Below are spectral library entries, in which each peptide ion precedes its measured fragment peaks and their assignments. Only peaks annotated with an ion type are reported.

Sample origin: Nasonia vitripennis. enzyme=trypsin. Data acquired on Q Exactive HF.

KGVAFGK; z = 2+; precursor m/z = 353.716
72.081 8.1 = immonium V; 84.081 81.0 = immonium K-NH3; 101.108 2.0 = a1; 120.081 12.0 = immonium F
129.102 100.0 = y1-H2O; 130.086 17.2 = y1-NH3; 147.113 21.1 = y1; 186.123 2.0 = b2
204.135 7.9 = y2; 243.144 1.4 = b5-H2O²⁺; 261.156 4.6 = y5²⁺; 344.706 5.1 = precursor-H2O²⁺
345.203 11.5 = precursor-NH3²⁺; 351.203 1.4 = y3; 578.328 8.0 = y6
Confidence: fairly high